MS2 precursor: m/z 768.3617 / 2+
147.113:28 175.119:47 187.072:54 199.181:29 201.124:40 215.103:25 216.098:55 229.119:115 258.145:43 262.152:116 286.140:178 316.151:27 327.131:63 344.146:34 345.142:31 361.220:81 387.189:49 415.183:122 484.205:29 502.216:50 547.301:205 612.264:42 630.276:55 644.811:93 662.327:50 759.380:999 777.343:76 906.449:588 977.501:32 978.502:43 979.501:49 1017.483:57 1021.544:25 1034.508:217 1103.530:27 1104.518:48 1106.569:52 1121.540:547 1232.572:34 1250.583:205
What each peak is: y1 175.119; y2 262.152; y3 361.220; y4 547.301; y5 662.327; y6 759.380; y7 906.449; y8 1034.508; y9 1121.540; y10 1250.583; b2 187.072; b3 286.140; b4 415.183; b5 502.216; b6 630.276; b7 777.343; y8-NH3 1017.483; y9-H2O 1103.530; y9-NH3 1104.518; y10-H2O 1232.572; b5-H2O 484.205; b6-H2O 612.264; a3 258.145; a4 387.189; int(VE-CO) 201.124; int(DV) 215.103; int(SQ) 216.098; int(VE) 229.119; int(VES) 316.151; int(ESQ-H2O) 327.131; int(DVE) 344.146; int(ESQ) 345.142
Peptide: ADVESQFPDWVSR
Reliability: firm, 99%
Theoretical neutral mass: 1534.7052 Da | Bonds covered: 11 of 12 | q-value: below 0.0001 | Protein: Protein unc-84-like B (Sun2, G3I2J5) | Protein positions: 464-476 | Taxon: Cricetulus griseus | Measured neutral mass: 1534.709 Da | Order taken from the database: A1-D2

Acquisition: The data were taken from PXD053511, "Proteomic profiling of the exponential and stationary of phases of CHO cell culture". Sample from Cricetulus griseus. Sample details: strain: CHO-K1GS (non-antibody producing); material: cell pellet; medium: CD FortiCHO with 4 mM L-glutamine; treatment: cycloheximide before harvest; dose: 100 µg/ml for 5 min; time: 96 h (exponential phase). The enzyme used for digestion was trypsin. Spectra were acquired by HCD fragmentation; the instrument was Orbitrap Eclipse.